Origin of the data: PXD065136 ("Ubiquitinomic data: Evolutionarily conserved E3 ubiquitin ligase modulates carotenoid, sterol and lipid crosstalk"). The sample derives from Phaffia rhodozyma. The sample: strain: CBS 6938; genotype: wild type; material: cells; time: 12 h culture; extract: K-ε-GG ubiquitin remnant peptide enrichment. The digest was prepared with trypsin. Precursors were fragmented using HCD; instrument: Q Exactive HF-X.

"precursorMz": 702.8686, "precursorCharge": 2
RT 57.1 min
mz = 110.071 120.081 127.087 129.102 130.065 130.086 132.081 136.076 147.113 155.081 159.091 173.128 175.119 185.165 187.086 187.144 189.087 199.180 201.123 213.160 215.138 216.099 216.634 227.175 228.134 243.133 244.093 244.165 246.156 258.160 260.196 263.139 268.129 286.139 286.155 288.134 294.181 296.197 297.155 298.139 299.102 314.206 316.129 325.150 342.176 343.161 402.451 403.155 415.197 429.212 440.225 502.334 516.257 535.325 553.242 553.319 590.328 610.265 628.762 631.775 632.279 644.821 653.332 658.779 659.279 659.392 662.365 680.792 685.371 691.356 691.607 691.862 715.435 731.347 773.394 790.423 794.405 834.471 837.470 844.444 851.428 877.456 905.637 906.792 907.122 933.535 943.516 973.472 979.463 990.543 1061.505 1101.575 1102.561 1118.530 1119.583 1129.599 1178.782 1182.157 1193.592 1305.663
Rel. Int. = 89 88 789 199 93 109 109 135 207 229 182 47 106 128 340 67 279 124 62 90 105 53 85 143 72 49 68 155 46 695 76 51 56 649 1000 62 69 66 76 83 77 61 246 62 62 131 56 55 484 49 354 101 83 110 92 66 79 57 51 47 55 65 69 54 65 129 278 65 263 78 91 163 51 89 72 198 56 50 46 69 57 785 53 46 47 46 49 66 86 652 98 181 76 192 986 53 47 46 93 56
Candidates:
  VWELSQC[+57.0215]K[+114.0429]LK (high)
Matched intensity: 48%
Bond coverage: 9 of 9
Source protein: G protein beta subunit-like protein (A0A0F7SLI5)
Organism: Phaffia rhodozyma
Observed mass: 1403.723 Da
Residues whose order the peaks leave open: none
Interpreted peaks: 129.102: y1-18; 130.086: y1-17; 147.113: y1; 159.091: immonium W; 173.128: int(LS-28); 201.123: int(LS); 215.138: int(EL-28); 216.099: int(SQ); 243.133: int(EL); 258.160: a2; 260.196: y2; 286.155: b2; 288.134: int(WE-28); 316.129: int(WE); 415.197: b3; 429.212: int(WEL); 502.334: y3; 516.257: int(C[+57.0215]K[+114.0429]L); 644.821: y9-17^2; 653.332: y9^2; 662.365: y4; 773.394: y5-17; 790.423: y5; 877.456: y6; 990.543: y7; 1101.575: y8-18; 1102.561: y8-17; 1119.583: y8; 1305.663: y9